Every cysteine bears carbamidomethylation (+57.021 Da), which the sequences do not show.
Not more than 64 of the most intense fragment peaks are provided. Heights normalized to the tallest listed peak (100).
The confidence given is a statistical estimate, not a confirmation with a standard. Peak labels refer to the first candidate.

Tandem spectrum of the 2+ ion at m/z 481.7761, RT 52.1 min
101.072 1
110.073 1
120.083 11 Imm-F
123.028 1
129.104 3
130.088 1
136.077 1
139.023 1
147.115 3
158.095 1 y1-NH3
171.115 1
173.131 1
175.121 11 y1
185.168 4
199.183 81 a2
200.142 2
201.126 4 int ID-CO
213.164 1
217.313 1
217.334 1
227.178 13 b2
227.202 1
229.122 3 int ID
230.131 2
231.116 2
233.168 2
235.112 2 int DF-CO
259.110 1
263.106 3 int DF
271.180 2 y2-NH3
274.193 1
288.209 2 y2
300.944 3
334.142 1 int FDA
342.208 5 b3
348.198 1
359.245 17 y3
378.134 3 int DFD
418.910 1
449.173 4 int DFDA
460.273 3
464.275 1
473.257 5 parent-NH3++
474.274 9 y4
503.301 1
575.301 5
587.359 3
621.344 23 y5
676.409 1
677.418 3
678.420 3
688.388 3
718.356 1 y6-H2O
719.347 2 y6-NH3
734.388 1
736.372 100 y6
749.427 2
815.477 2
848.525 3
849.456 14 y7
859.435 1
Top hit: LIDFDAIR
Certainty: 99%
Mods: none | Molecular formula: C44H71N11O13 | Mass error: +14.9 ppm | Matched intensity: 82% | Bond coverage: 7 of 7 | Source protein: Serine/threonine-protein kinase (RAK27_17050, A0AAW9K840) | Location: 136-143 | Species: Carnobacterium maltaromaticum | Precursor neutral mass: 961.538 Da | Order taken from the database: none

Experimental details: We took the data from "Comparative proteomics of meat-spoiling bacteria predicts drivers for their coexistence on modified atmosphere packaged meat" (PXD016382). Sample details: material: bacterial cells; medium: meat simulation medium; time: exponential growth phase. The sample was digested using trypsin. Instrument = Q Exactive HF-X; fragmentation = HCD.